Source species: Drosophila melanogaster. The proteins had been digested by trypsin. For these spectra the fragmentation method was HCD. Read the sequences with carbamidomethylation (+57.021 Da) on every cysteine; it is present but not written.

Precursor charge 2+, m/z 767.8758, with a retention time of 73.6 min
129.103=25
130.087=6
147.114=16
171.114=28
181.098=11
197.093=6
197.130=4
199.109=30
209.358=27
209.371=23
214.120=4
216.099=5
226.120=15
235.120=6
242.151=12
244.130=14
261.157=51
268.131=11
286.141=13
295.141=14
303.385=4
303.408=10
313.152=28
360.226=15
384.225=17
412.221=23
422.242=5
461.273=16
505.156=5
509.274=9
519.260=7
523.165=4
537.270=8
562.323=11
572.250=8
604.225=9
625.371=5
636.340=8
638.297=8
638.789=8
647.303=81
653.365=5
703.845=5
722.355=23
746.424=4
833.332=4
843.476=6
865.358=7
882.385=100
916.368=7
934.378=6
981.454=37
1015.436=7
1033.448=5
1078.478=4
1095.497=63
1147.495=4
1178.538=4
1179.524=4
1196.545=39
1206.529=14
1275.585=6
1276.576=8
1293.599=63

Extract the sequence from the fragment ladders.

From precursor m/z 767.8758 and charge 2+, the neutral mass comes to 1533.737 Da.

y-ion ladder, read starting at the C-terminus, from H2O plus a proton (19.018):
y1 147.114: +128.096 = K
y2 261.157: +114.043 = N
y3 360.226: +99.069 = V
y4 461.273: +101.047 = T
y5 562.323: +101.050 = T
y6 722.355: +160.032 = C(+57.02)
y7 882.385: +160.030 = C(+57.02)
y8 981.454: +99.069 = V
y9 1095.497: +114.043 = N
y10 1196.545: +101.048 = T
y11 1293.599: +97.054 = P
The whole peptide (MH+) lies 241.15 above the last y ion, matching a gap consistent with L/I + Q

The b ions, taken from the N-terminus, build up from a proton (1.007):
b(n) 242.151: +241.144 = a gap consistent with L/I + Q
b(n) 653.365: +411.214 = an unread stretch

Putting the steps together: <241.144>PTNVCCTTVNK. This is not a full sequence.

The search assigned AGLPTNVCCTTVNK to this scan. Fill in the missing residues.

241.144 Da is AGL, whose residues add up to 241.143.
The whole peptide comes to 1533.728 Da, against 1533.737 measured.

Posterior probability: 0.99
Assigned peaks: 882.385 [y7]; 647.303 [y11^2]; 1095.497 [y9]; 1293.599 [y11]; 261.157 [y2]; 1196.545 [y10]; 981.454 [y8]; 199.109 [internal PT]; 171.114 [internal GL]; 313.152 [internal PTN]; 129.103 [y1-H2O]; 412.221 [internal PTNV]; 722.355 [y6]; 147.114 [y1]; 461.273 [y4]; 360.226 [y3]; 295.141 [internal PTN-H2O]; 244.130 [y2-NH3]; 242.151 [b3]; 562.323 [y5]; 181.098 [internal PT-H2O]; 638.297 [y11-H2O^2]; 537.270 [b6-NH3]; 636.340 [b7-NH3]; 572.250 [internal PTNVC]; 1276.576 [y11-NH3]; 638.789 [y11-NH3^2]; 865.358 [y7-NH3]; 130.087 [y1-NH3]; 1275.585 [y11-H2O]; 625.371 [a7]; 653.365 [b7]; 216.099 [internal TN]; 703.845 [y12^2]; 422.242 [b5-H2O]; 214.120 [internal NV]; 523.165 [internal CCTT]; 1178.538 [y10-H2O]; 1179.524 [y10-NH3]; 1078.478 [y9-NH3]